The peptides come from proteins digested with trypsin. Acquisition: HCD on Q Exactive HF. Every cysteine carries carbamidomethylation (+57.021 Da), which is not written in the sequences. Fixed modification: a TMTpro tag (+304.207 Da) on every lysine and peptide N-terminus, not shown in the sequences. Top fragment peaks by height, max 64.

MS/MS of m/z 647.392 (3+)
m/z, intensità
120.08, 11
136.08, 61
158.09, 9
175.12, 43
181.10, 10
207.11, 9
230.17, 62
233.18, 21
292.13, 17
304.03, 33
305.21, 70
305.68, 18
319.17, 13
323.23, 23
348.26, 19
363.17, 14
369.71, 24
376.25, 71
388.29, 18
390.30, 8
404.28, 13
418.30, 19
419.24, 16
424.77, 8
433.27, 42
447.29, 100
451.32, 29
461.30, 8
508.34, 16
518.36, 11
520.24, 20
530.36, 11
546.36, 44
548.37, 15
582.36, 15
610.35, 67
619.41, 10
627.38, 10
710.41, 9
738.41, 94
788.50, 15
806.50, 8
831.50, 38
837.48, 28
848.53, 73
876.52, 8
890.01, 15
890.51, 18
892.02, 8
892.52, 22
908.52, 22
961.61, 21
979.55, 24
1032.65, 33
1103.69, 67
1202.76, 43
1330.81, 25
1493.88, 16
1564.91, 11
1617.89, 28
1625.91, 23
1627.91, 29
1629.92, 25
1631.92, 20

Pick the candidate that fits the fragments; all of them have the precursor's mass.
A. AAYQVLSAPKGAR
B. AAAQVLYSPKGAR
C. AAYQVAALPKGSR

Select C (AAYQVAALPKGSR). Count the b and y ions that match: 11 for A, 5 for B and 18 for C.

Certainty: 99%
Peaks accounted for: 136.08 [immonium Y] | 158.09 [y1-NH3] | 175.12 [y1] | 292.13 [internal YQ] | 305.21 [intact tag] | 319.17 [y3] | 348.26 [a1] | 363.17 [internal AYQ] | 376.25 [b1] | 424.77 [y5 2+] | 447.29 [b2] | 530.36 [internal PK] | 582.36 [a3] | 610.35 [b3] | 710.41 [a4] | 738.41 [b4] | 831.50 [y5-NH3] | 837.48 [b5] | 848.53 [y5] | 890.51 [b6-H2O] | 908.52 [b6] | 961.61 [y6] | 979.55 [b7] | 1032.65 [y7] | 1103.69 [y8] | 1202.76 [y9] | 1330.81 [y10] | 1493.88 [y11] | 1564.91 [y12]